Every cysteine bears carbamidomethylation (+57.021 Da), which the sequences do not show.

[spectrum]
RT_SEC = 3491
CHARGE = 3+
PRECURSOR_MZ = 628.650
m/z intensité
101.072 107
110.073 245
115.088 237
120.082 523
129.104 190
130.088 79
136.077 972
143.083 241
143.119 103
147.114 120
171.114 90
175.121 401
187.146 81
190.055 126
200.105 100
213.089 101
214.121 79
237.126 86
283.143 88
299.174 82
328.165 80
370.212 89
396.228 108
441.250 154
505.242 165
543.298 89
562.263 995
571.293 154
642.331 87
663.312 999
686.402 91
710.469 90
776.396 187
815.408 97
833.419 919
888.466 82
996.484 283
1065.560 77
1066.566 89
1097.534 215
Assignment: AAANLFAQTYGLTGSQDR [high, 99%]
Modified residues: none; Intensity explained: 82%; Species: Homo sapiens; Stretches of unproven order: F6-Q8, S15-D17
Marked peaks: 663.312 y6+ | 562.263 y5+ | 136.077 immonium Y | 833.419 y8+ | 120.082 immonium F | 175.121 y1+ | 996.484 y9+ | 143.083 b2+ | 115.088 a2+ | 1097.534 y10+ | 776.396 y7+ | 505.242 y4+ | 441.250 b5+ | 571.293 b6-NH3+ | 101.072 immonium Q | 143.119 internal GL-CO | 200.105 internal AQ | 815.408 y8-H2O+ | 171.114 internal GL | 370.212 internal AANL | 642.331 b7-NH3+ | 299.174 internal ANL | 888.466 b9+ | 328.165 b4+ | 214.121 b3+

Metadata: Taxon: Homo sapiens. Recorded for this sample: strain: HEK293; material: cells; fraction: 05. Fragmented using HCD.